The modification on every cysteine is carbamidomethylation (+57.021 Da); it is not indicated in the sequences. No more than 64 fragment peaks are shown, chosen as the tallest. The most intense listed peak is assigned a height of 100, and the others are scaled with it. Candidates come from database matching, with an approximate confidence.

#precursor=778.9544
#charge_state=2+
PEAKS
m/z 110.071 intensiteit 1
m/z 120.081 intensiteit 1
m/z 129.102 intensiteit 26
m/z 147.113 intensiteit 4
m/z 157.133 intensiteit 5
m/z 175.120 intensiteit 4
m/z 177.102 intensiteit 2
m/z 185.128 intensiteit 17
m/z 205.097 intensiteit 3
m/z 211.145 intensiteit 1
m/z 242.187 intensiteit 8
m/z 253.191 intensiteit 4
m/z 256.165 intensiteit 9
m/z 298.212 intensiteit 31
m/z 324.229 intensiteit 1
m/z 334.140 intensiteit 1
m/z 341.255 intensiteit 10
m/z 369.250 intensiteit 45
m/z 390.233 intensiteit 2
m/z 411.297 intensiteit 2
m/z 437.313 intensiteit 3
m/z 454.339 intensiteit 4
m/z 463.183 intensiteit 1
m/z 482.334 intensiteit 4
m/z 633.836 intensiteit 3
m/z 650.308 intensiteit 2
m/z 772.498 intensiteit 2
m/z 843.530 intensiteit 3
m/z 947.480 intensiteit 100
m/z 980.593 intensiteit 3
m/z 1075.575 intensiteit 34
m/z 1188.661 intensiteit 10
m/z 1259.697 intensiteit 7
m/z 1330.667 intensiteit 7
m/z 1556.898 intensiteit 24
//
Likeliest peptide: LALAIKPSLAAMAMR
Reliability: 0.99
Modifications: none
Precursor error: +0.0 ppm
Backbone bonds with an ion: 7 of 14
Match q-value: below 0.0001
Protein: Putative anaerobic ribonucleoside-triphosphate reductase (NVIE_020280, A0A060HM85)
Protein positions: 486-500
Organism: Nitrososphaera viennensis
Precursor neutral mass: 1555.894 Da
Annotated peaks: 175.120 -> y_1, 650.308 -> y_6, 947.480 -> y_9, 1075.575 -> y_10, 1188.661 -> y_11, 1259.697 -> y_12, 185.128 -> b_2, 298.212 -> b_3, 369.250 -> b_4, 482.334 -> b_5, 157.133 -> a_2, 341.255 -> a_4, 454.339 -> a_5, 1556.898 -> precursor, 242.187 -> internal IK, 256.165 -> internal ALA

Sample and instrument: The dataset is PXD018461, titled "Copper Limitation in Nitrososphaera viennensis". The sample was taken from Nitrososphaera viennensis EN76. Sample details: strain: EN76; material: cells; treatment: copper limitation (TETA chelator); time: 13 days; extract: TRIzol protein extract. The protease here was trypsin. The instrument used was Q Exactive Plus. Note that fragments of known charge are reported as if singly charged.